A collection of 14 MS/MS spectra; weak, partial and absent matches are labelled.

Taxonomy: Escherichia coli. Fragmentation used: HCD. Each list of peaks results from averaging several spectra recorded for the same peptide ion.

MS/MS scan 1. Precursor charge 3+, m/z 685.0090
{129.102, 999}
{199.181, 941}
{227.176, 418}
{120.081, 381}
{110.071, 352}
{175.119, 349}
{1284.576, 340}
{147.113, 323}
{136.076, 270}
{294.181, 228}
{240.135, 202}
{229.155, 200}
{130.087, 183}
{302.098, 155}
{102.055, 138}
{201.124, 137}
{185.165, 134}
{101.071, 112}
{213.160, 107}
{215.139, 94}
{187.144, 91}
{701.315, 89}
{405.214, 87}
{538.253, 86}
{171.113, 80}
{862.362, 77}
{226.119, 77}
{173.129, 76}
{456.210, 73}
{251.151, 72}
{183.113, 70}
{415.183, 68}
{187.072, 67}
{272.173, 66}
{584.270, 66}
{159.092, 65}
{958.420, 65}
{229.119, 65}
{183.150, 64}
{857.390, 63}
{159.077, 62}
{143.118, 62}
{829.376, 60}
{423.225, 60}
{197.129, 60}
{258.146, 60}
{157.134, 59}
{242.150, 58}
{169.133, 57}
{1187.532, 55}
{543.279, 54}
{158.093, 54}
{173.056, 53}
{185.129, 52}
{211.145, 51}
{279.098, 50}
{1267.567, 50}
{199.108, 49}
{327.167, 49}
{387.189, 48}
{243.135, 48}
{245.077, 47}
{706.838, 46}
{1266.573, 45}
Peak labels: y1-18 129.102; a2 199.181; b2 227.176; imm. F 120.081; y10 1284.576; y1 147.113; imm. Y 136.076; y2 294.181; int EK-18 240.135; y1-17 130.087; int N[Deamidated]GE 302.098; imm. E 102.055; int LN[Deamidated]-28 201.124; imm. Q 101.071; y5 701.315; y3-18 405.214; y4 538.253; int PT-28 171.113; int PTQE 456.210; int LN[Deamidated]GE 415.183; int GE 187.072; int PTQEQ 584.270; y7 958.420; int LN[Deamidated] 229.119; y14^2 857.390; int GE-28 159.077; y6 829.376; y3 423.225; int EK 258.146; y9 1187.532; int N[Deamidated]G 173.056; int YD 279.098; y10-18 isotope 1267.567; int PT 199.108; int PTQ 327.167; int DE 245.077; y11^2 706.838; y10-18 1266.573
Call: ILLN[Deamidated]GEKPTQEQYDEFK (99%)

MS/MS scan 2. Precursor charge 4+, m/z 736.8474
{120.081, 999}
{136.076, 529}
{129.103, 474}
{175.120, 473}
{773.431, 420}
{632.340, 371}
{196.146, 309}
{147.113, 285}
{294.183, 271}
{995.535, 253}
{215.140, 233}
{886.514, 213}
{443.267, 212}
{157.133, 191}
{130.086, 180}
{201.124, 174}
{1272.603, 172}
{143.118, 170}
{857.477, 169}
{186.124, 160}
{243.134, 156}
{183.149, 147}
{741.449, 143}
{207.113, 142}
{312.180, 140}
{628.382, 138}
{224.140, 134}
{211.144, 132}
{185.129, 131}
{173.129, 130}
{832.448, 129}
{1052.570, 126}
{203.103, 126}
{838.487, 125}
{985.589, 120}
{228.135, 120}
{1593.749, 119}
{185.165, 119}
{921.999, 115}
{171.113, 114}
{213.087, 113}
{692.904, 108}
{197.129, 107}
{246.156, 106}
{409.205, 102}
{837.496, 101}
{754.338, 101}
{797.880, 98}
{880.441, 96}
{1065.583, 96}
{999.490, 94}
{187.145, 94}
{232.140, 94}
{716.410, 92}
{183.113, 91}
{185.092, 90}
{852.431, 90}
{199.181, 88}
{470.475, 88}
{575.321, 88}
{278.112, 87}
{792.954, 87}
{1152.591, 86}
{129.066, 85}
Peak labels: imm. F 120.081; y1-18 129.103; y1 147.113; y2 294.183; a2 215.140; y1-17 130.086; y10 1272.603; b2 243.134; y13 1593.749; y3 409.205; y8 999.490
Call: IETMFSAMQNVVPSHLC[Carbamidomethyl]DTNLFDFK (90%)

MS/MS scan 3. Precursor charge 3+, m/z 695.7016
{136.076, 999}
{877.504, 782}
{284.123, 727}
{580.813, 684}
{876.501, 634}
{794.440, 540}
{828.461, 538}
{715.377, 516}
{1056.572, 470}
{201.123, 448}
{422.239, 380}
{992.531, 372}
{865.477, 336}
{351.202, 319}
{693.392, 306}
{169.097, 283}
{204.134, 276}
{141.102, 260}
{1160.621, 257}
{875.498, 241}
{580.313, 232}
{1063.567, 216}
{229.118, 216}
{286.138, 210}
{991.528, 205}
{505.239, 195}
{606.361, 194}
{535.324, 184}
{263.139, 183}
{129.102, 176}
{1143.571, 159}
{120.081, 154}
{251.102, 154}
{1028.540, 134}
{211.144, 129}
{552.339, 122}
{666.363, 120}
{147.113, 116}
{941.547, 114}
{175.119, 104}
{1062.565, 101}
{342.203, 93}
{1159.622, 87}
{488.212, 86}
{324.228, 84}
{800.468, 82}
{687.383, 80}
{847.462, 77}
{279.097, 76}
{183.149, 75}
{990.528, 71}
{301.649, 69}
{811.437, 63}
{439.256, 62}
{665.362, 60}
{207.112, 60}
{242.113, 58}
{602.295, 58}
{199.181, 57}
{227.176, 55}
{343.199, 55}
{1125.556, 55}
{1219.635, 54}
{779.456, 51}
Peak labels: imm. Y 136.076; y8 794.440; y4 422.239; y9 865.477; y3 351.202; y7 693.392; y2 204.134; y6 606.361; y5 535.324; y1-18 129.102; y11 1143.571; imm. F 120.081; y10 1028.540; int PLLLD 552.339; y1 147.113; int LLD 342.203; b4-18 488.212; int PLL 324.228; y9-18 847.462; b7-18 811.437; b10-17^2 602.295; int SAIA 343.199; y11-18 1125.556
Call: KDN[Deamidated]FPLLLDYATSAIAFGK (99%)

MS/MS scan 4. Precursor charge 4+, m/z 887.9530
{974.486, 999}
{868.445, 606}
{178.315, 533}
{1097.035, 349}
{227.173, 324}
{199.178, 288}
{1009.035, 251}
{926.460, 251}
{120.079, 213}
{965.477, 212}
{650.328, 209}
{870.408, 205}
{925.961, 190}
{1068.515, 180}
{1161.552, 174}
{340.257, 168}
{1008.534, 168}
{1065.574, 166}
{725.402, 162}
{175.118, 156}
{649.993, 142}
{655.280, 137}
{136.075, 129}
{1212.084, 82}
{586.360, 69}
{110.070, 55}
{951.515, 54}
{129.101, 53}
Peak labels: y17^2 974.486; y15^2 868.445; y20^2 1097.035; b2 227.173; a2 199.178; y16^2 isotope 926.460; y17-18^2 965.477; y17^3 isotope 650.328; y16^2 925.961; y19^2 1068.515; y21^2 1161.552; b3 340.257; y12^2 725.402; y1 175.118; y17^3 649.993; imm. Y 136.075; y22^2 1212.084; y10^2 586.360
Call: IILMQAANTGLTEGSTPN[Deamidated]GNDYDRDVVIISTLR (90%)

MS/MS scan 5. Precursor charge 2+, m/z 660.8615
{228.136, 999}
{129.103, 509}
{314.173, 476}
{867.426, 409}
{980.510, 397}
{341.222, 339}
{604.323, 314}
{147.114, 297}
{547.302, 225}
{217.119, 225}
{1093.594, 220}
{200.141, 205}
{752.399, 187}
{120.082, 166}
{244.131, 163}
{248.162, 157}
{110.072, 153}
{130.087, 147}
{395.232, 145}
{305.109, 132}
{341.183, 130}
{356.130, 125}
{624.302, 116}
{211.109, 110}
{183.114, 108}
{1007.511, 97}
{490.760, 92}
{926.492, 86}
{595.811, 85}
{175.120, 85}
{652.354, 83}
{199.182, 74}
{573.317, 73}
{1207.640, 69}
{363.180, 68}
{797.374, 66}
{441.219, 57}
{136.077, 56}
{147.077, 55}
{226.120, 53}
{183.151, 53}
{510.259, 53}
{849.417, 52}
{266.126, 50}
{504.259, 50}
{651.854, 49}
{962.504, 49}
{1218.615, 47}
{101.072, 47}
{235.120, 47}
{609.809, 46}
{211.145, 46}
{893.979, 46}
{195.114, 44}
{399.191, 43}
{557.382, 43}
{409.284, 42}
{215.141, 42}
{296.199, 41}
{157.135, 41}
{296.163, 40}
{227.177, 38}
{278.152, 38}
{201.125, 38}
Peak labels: b2 228.136; y1-18 129.103; y7 867.426; y8 980.510; b3 341.222; y10^2 604.323; y1 147.114; y9^2 547.302; y9 1093.594; a2 200.141; y6 752.399; imm. F 120.082; int DK 244.131; y2 248.162; y1-17 130.087; y3 395.232; y5 624.302; b2-17 211.109; y8^2 490.760; b8 926.492; y10-17^2 595.811; p-17^2 652.354; int LL-28 199.182; y10 1207.640; y4 510.259; y7-18 849.417; p-18^2 651.854; y8-18 962.504; int LL 227.177
Call: INLLDKNDFTK (99%)

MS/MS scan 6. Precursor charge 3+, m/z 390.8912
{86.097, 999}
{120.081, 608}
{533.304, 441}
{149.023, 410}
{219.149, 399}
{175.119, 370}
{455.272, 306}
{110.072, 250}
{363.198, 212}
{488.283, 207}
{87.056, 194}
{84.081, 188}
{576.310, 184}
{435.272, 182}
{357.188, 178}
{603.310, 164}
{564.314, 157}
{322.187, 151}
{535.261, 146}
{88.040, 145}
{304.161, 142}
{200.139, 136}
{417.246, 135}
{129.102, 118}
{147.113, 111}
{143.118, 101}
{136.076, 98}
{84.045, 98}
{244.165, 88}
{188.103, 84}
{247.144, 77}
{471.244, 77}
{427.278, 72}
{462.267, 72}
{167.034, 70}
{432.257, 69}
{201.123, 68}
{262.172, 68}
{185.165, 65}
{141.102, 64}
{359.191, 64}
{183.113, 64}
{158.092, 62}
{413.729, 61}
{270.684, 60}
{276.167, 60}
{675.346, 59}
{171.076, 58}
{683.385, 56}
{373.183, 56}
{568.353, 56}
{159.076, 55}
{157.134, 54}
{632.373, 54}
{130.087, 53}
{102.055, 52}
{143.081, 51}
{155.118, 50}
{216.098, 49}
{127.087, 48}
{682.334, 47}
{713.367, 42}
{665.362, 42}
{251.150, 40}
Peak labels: imm. L/I 86.097; y1 175.119; b4 455.272; y4 488.283; y5 603.310; imm. D 88.040; y2 304.161; y3 417.246; imm. E-18 84.045; a4 427.278; y1-17 158.092; b5-17^2 276.167; b6 683.385; b5 568.353; imm. E 102.055; b2-17^2 127.087
Call: IRGQIDALER (99%)

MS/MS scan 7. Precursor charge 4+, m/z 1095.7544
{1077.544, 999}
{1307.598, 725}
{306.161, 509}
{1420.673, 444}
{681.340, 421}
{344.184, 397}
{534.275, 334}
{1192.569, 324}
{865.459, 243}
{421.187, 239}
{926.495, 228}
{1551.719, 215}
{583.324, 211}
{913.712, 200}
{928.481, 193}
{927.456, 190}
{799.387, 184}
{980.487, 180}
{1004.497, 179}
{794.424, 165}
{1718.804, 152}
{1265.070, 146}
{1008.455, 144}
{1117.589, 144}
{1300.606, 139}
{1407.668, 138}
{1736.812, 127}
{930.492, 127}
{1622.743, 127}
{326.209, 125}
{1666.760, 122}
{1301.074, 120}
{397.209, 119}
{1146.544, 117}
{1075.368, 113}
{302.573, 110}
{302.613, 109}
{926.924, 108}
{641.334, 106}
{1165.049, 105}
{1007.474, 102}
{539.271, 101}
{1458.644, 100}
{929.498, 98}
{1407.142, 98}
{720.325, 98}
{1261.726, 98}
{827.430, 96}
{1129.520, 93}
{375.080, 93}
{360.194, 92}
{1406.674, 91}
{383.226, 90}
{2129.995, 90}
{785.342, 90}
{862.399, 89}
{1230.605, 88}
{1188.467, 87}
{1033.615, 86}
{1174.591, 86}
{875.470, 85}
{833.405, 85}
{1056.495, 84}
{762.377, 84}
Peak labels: y9 1077.544; y11 1307.598; y2 306.161; y12 1420.673; y5 681.340; y4 534.275; y10 1192.569; y7 865.459; y3 421.187; b8 799.387; y8 980.487; y6 794.424; b19^2 1008.455; b16 1666.760; int PDAL 397.209; b18^2 926.924; y9^2 539.271; b27^2 1407.142; b17^2 862.399; b20-17^2 1056.495
Call: IVADGIDDPHFDASNVGEYLQAAEVN[Deamidated]AM[Oxidation]LDDPDALFIDMR (45%); alternatively IVADGIDDPHFDASN[Deamidated]VGEYLQAAEVNAM[Oxidation]LDDPDALFIDMR (35%); alternatively IVADGIDDPHFDASNVGEYLQ[Deamidated]AAEVNAM[Oxidation]LDDPDALFIDMR (5%)
Positional isomers that this scan does not fully resolve.

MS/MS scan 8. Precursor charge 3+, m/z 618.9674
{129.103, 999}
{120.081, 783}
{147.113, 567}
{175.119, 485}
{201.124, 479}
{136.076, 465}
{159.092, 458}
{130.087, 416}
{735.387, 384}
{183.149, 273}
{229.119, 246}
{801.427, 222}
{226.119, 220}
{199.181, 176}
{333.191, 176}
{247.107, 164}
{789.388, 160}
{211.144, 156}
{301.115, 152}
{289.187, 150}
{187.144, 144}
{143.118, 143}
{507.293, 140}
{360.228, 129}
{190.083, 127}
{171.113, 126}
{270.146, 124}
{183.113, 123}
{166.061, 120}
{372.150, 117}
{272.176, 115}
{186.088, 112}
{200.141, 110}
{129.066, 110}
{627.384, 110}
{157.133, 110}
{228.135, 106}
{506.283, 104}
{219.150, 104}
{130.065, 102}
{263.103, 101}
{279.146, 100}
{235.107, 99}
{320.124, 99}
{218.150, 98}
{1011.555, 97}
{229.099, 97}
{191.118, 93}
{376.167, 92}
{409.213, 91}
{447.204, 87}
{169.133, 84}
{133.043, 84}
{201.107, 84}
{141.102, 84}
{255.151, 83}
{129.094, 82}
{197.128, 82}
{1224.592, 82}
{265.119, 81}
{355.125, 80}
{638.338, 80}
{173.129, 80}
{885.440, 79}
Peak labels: y1-18 129.103; imm. F 120.081; y1 147.113; a2 201.124; y1-17 130.087; y7 735.387; b2 229.119; int N[Deamidated]GQ 301.115; y3 289.187; y5 507.293; y4 360.228; int N[Deamidated]GQA 372.150; y2-18 200.141; y2 218.150; int PMF 376.167; int PMFA 447.204; y6 638.338
Call: IN[Deamidated]GQAFDMNKPMFAAAK (90%); alternatively INGQAFDMN[Deamidated]KPMFAAAK (10%)
Positional isomers that this scan does not fully resolve.

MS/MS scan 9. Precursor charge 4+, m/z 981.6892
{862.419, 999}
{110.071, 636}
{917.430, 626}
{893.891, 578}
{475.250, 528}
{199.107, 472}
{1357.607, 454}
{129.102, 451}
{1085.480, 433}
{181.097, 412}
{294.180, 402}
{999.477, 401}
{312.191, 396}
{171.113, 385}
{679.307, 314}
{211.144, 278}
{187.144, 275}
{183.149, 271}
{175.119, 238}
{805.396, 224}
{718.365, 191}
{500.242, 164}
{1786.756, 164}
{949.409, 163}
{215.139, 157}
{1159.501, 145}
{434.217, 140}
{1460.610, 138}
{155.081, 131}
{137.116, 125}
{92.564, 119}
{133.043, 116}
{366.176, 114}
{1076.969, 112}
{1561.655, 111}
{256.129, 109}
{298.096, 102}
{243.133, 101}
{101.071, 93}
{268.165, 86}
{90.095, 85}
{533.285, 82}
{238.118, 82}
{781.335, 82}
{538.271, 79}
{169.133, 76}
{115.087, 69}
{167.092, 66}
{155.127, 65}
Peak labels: y8 862.419; imm. H 110.071; y16^2 893.891; int PT 199.107; y12 1357.607; y20^2 1085.480; int PT-18 181.097; b3-18 294.180; y9 999.477; b3 312.191; int PT-28 171.113; y12^2 679.307; b2 211.144; int TL-28 187.144; a2 183.149; y1 175.119; y7 805.396; y6 718.365; y9^2 500.242; y17-17^2 949.409; int TL 215.139; y10 1159.501; y3 434.217; y13 1460.610; int PG 155.081; imm. C(cam) 133.043; y20-17^2 1076.969; y14 1561.655; int PGT 256.129; int C[Carbamidomethyl]H 298.096; int LE 243.133; imm. Q 101.071; y4 533.285; int PGT-18 238.118; y14^2 781.335
Call: IPTLEEC[Carbamidomethyl]DVC[Carbamidomethyl]HGSGAKPGTQPQTCPTC[Carbamidomethyl]HGSGQVQMR (90%)

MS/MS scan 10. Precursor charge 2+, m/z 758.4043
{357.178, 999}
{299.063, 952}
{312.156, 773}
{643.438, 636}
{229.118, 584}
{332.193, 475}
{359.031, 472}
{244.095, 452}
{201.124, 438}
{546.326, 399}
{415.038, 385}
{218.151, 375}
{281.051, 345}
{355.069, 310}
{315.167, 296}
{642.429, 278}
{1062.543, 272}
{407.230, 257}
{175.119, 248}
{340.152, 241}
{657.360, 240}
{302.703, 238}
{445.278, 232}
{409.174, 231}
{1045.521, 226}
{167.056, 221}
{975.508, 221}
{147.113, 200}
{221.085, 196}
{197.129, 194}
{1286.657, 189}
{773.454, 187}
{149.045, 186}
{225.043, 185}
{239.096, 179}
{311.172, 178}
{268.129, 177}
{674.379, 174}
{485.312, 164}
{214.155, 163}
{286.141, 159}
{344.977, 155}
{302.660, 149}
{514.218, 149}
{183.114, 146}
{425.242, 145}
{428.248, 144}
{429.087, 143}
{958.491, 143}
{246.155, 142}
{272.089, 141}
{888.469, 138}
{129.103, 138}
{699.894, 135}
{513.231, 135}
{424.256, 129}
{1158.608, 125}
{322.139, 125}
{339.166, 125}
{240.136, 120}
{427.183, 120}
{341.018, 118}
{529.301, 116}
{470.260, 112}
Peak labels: b3 357.178; b2 229.118; y3 332.193; a2 201.124; y5 546.326; y2 218.151; y3-17 315.167; b3-17 340.152; y6-17 657.360; y4 445.278; y9 975.508; y1 147.113; y7 773.454; y6 674.379; y4-17 428.248; y9-17 958.491; y8 888.469; y1-18 129.103; b3-18 339.166; y5-17 529.301; b4 470.260
Call: IN[Deamidated]QLASN[Deamidated]VQTLNAK (99%)

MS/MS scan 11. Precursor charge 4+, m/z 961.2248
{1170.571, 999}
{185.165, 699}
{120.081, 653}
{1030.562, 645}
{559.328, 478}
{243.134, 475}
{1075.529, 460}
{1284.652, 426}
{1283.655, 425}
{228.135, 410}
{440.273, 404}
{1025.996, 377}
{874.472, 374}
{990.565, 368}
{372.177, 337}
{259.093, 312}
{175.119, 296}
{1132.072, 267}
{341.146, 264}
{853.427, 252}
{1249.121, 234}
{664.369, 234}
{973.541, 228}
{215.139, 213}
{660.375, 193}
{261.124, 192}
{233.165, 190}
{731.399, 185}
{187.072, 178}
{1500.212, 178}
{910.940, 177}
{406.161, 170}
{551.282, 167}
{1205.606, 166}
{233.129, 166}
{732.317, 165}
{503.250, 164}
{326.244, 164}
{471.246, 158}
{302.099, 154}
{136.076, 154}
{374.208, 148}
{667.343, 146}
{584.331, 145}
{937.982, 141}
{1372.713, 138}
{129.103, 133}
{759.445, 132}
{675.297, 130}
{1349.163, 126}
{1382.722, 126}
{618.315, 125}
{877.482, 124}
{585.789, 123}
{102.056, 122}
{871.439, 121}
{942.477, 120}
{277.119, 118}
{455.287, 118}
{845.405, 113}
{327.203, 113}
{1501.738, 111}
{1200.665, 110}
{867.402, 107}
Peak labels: y10 1170.571; a2 185.165; imm. F 120.081; int IE 243.134; y19^2 1075.529; y23^2 1284.652; y11 1283.655; y3 440.273; y18^2 1025.996; int IEE 372.177; int EE 259.093; y1 175.119; y20^2 1132.072; y15^2 853.427; y22^2 1249.121; int IE-28 215.139; b6 731.399; int GE 187.072; y16^2 910.940; int EEF 406.161; y21^2 1205.606; b3 326.244; int VIEE 471.246; int DGE 302.099; b5 584.331; y24^2 1349.163; y12 1382.722; y10^2 585.789; imm. E 102.056; y7 871.439; y8 942.477; int EF 277.119; b4 455.287
Call: IVIEEFLDGEEASFIVMVDGEHVLPMATSQDHKR (99%)

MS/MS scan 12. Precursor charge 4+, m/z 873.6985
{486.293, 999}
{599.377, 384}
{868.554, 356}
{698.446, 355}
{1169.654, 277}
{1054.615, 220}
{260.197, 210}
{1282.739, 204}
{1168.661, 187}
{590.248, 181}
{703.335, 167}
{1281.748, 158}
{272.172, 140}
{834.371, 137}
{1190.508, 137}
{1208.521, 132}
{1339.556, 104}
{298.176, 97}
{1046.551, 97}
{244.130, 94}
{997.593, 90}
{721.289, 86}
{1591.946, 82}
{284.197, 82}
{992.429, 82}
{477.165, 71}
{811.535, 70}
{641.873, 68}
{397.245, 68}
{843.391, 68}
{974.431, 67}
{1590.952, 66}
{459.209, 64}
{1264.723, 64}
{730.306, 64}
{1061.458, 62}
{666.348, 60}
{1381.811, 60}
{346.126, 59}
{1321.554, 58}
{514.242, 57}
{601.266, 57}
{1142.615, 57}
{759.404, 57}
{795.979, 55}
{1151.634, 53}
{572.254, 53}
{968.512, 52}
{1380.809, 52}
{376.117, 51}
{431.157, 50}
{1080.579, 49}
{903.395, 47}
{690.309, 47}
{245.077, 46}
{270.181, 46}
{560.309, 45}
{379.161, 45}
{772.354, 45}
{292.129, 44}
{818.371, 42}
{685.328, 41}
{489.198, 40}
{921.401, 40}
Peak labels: y4 486.293; y5 599.377; y8 868.554; y6 698.446; y10 1054.615; y2 260.197; y12 isotope 1282.739; y11 1168.661; b5 590.248; b6 703.335; y12 1281.748; b7 834.371; b11-18 1190.508; b11 1208.521; b12 1339.556; int SPL 298.176; y9 997.593; y15 isotope 1591.946; int TDEM 477.165; y7 811.535; int SPLV 397.245; b9-18 974.431; y15 1590.952; b4 459.209; y12-17 1264.723; b10-18 1061.458; y13 isotope 1381.811; int TDE 346.126; b12-18 1321.554; y15^2 795.979; y11-17 1151.634; y13 1380.809; int DEM 376.117; b8-18 903.395; int DE 245.077; int GLV 270.181; int QYS 379.161; int QY 292.129; b6-18 685.328; int DEML 489.198; b8 921.401
Call: ITDEMLMSASEMLAQYSPLVLNGEGLVLPELK (99%)

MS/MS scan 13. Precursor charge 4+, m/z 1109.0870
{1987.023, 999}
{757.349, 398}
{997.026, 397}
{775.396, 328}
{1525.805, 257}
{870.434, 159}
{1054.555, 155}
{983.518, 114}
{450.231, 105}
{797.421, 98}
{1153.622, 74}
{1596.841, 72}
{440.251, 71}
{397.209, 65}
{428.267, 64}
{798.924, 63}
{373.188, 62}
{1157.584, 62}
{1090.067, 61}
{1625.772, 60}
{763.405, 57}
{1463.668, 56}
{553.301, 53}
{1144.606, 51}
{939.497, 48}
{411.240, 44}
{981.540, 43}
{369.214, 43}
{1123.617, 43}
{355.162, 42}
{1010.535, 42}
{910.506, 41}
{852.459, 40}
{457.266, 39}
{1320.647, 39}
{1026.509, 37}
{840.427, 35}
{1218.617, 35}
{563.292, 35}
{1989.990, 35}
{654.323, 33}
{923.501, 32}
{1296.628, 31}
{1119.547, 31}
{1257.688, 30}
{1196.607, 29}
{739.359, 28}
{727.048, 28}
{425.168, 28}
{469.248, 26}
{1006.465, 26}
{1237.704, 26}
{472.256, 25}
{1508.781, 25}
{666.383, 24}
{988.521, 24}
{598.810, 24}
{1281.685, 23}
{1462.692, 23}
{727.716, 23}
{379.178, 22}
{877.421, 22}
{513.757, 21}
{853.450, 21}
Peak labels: y6 757.349; y18^2 997.026; y13 1525.805; y7 870.434; y9 1054.555; y8 983.518; y10 1153.622; y14 1596.841; y3-18 397.209; y14^2 798.924; int PFQ 373.188; y19^2 1090.067; y13^2 763.405; y17-18^2 939.497; y19^3 727.048; int PFQV 472.256; y13-17 1508.781; y18-17^2 988.521; y11 1281.685; y6^2 379.178
Call: IGVTRVVAAAIEQNYDERGIVWPDAIAPFQVAILPMNMHK (90%)

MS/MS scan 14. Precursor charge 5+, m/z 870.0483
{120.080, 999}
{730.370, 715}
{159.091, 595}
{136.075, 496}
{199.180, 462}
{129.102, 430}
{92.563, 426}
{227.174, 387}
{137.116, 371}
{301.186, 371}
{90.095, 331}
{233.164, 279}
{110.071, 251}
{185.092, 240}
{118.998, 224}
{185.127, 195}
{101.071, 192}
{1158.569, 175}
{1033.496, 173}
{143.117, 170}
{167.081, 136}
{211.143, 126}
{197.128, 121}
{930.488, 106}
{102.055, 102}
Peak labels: imm. F 120.080; y7 730.370; imm. W 159.091; imm. Y 136.075; a2 199.180; y1-18 129.102; b2 227.174; y3 301.186; int PS 185.092; int LA 185.127; imm. Q 101.071; y12 1158.569; int PS-18 167.081; y9 930.488; imm. E 102.055
Call: ILINTPASQGGIGDLYNFKLAPSLTLGCGSWGGNSISENVGPK (60%); alternatively none of these (40%)